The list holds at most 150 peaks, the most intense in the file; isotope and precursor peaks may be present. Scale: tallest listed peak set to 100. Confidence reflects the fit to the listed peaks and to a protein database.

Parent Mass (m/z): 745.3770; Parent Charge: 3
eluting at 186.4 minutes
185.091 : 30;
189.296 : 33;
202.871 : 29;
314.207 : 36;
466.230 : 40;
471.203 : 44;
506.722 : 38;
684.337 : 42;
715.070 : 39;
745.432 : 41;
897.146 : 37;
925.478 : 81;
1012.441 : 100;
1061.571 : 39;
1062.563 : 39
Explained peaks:
- 466.230: y4
- 684.337: y6 +AF
- 925.478: y9 +GAL
- 471.203: b8^2
- 1012.441: b9 +A
- 506.722: b9^2
Suggested sequence: HADVPYEEALALGALAFFGDK [90%]
Mods: none; Elemental formula: C104H152N24O31; Calculated monoisotopic mass: 2233.1055 Da; Precursor error: +1.6 ppm; Matched intensity: 52%; Bonds covered: 5 of 20; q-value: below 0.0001; Organism: Chlorobaculum tepidum; Neutral mass: 2233.109 Da

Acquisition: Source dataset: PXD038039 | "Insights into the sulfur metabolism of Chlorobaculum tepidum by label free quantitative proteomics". The sample derives from Chlorobaculum tepidum TLS. Conditions of this sample: material: whole cell lysate; time: 40 hours post incubation. Peptides were produced with trypsin as the protease. Method used for fragmentation: HCD.